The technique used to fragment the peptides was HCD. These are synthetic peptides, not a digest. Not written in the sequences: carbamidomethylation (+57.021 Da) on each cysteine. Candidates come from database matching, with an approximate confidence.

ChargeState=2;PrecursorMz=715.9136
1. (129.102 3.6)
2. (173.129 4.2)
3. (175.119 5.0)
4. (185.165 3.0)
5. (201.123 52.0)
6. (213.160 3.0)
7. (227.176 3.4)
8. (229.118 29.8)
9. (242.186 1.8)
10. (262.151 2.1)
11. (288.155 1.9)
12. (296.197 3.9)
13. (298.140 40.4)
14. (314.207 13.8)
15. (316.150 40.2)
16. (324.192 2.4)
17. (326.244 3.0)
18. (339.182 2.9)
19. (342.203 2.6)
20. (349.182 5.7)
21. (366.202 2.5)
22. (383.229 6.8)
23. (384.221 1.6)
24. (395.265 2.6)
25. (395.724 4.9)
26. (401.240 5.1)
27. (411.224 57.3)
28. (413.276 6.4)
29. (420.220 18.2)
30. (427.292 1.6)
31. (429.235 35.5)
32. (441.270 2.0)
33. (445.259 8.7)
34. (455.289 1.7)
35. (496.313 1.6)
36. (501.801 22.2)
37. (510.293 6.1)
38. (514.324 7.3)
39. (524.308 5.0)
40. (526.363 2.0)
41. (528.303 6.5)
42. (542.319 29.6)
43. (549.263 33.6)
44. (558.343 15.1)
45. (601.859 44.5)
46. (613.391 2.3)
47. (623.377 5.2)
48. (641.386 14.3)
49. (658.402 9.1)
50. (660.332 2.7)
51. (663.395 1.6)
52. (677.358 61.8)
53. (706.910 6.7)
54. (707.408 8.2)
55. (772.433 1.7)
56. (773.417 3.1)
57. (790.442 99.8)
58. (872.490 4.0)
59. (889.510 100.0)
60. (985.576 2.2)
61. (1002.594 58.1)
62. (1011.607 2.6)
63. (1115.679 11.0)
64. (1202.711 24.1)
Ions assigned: y8 889.51; y7 790.44; y6 677.36; y9 1002.59; b4-H2O 411.22; a2 201.12; y11 2+ 601.86; b3-H2O 298.14; b3 316.15; b4 429.24; y5 549.26; b2 229.12; b5 542.32; y11 1202.71; y9 2+ 501.80; y4 420.22; y10 2+ 558.34; b6 641.39; int(ISL) 314.21; y10 1115.68; y12 2+ 658.40; y8 2+ 445.26; precursor-NH3 2+ 707.41; a5 514.32; precursor-H2O 2+ 706.91; int(SLLV) 413.28; y3 349.18; b6-H2O 623.38; a4 401.24; b5-H2O 524.31; y1 175.12; y7 2+ 395.72; y8-NH3 872.49; int(ISL-H2O) 296.20; int(LL) 227.18; y7-NH3 773.42; int(LV) 213.16; int(LV-CO) 185.17; int(LLV) 326.24; y6 2+ 339.18; y6-NH3 660.33; b9 1011.61; a6 613.39; y9-NH3 985.58; y2 262.15; a3 288.16; int(IK) 242.19; y7-H2O 772.43; int(ISLL) 427.29
First choice: DISLLVIKEASSR (prob. 0.99)
PTMs: none
Chemical formula: C62H111N17O21
Precursor error: -1.0 ppm
Bond coverage: 12 of 12
Order not fixed by the main ion series: none